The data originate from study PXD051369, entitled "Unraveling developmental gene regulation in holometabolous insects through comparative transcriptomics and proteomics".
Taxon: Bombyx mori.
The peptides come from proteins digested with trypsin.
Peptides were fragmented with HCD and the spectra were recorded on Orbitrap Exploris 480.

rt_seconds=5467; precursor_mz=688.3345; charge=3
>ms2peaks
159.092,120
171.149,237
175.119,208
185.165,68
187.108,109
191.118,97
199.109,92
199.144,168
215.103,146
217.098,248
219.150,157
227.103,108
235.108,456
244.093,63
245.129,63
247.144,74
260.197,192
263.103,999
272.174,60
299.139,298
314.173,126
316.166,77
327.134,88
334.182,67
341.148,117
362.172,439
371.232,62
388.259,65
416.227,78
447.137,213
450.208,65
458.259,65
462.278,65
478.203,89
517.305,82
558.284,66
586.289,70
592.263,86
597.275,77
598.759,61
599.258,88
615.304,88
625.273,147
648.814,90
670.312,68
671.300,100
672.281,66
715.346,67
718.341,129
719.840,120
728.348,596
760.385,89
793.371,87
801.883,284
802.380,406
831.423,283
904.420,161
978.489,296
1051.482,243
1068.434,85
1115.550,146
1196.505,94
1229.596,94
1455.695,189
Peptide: FDVVFPENHFANEEQLK - 99%
Modifications: none; Formula: C95H135N23O29; Calculated monoisotopic mass: 2061.9796 Da; Error: +1.0 ppm; Intensity explained: 67%; Backbone bonds with an ion: 12 of 16; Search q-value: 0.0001; From protein: DnaJ-1 (C7AQY9); Protein's organism: Bombyx mori
Interpreted peaks: 260.197 (y2), 388.259 (y3), 517.305 (y4), 760.385 (y6), 831.423 (y7), 978.489 (y8), 1115.550 (y9), 558.284 (y9^2+), 1229.596 (y10), 615.304 (y10^2+), 1455.695 (y12), 728.348 (y12^2+), 801.883 (y13^2+), 263.103 (b2), 362.172 (b3), 371.232 (y3-NH3), 719.840 (y12-NH3^2+), 793.371 (y13-NH3^2+), 235.108 (a2), 171.149 (VV-CO internal), 187.108 (DV-CO internal), 199.109 (PE-CO internal), 199.144 (VV internal), 215.103 (DV internal), 219.150 (VF-CO internal), 227.103 (PE internal), 244.093 (EN internal), 245.129 (FP internal), 247.144 (VF internal), 314.173 (DVV internal), 341.148 (PEN internal), 478.203 (PENH internal), 625.273 (PENHF internal), 802.380 (y13^2+ iso1)